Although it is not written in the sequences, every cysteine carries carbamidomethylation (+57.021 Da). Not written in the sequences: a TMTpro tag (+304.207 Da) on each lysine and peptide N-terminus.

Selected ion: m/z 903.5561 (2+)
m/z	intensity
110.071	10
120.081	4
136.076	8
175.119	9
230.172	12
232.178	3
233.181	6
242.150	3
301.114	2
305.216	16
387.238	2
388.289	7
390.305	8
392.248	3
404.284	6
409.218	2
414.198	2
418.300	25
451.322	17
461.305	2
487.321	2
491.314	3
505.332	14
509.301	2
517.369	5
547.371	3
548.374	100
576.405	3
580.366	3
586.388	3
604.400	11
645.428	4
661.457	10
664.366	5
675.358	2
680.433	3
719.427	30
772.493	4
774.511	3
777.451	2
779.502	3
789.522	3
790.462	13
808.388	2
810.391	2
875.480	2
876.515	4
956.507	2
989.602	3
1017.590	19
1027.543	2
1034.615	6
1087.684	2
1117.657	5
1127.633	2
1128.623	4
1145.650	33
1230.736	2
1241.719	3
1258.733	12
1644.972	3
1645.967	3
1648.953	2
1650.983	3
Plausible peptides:
  LSVDANLQIPK (99%)
Modified residues: only the fixed ones
Formula: C69[13C]14H142N16[15N]4O23
Calculated monoisotopic mass: 1805.0908 Da
Precursor error: +3.8 ppm
Bonds covered: 9 of 10
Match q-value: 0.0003
Protein match: Pre-mRNA cleavage complex 2 protein Pcf11 (PCF11, O94913)
Organism: Homo sapiens
Precursor neutral mass: 1805.098 Da
Marked peaks: internal LQ at 242.150 | internal DAN at 301.114 | whole tag at 305.216 | a(1) at 390.305 | internal DANL at 414.198 | b(1) at 418.300 | y(1) at 451.322 | b(2)-H2O at 487.321 | b(2) at 505.332 | y(2) at 548.374 | a(3) at 576.405 | b(3)-H2O at 586.388 | b(3) at 604.400 | y(3) at 661.457 | b(4) at 719.427 | y(4)-NH3 at 772.493 | y(4) at 789.522 | b(5) at 790.462 | a(7) at 989.602 | b(7) at 1017.590 | y(7) at 1087.684 | a(8) at 1117.657 | b(8)-H2O at 1127.633 | b(8)-NH3 at 1128.623 | b(8) at 1145.650 | a(9) at 1230.736 | b(9)-NH3 at 1241.719 | b(9) at 1258.733

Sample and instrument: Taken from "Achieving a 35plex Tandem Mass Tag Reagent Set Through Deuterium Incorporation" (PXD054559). Organism: Homo sapiens. Cell lysis in 8 M urea/EPPS, reduction (TCEP), alkylation (iodoacetamide), chloroform-methanol precipitation, Lys-C/trypsin digestion, TMTpro/TMTproD labelling with bridge channel, pooling, Sep-Pak desalting; Orbitrap Exploris 480 / Eclipse LC-MS/MS. Sample conditions: material: cells. Peptides were produced with trypsin as the protease. Fragmentation was carried out by HCD.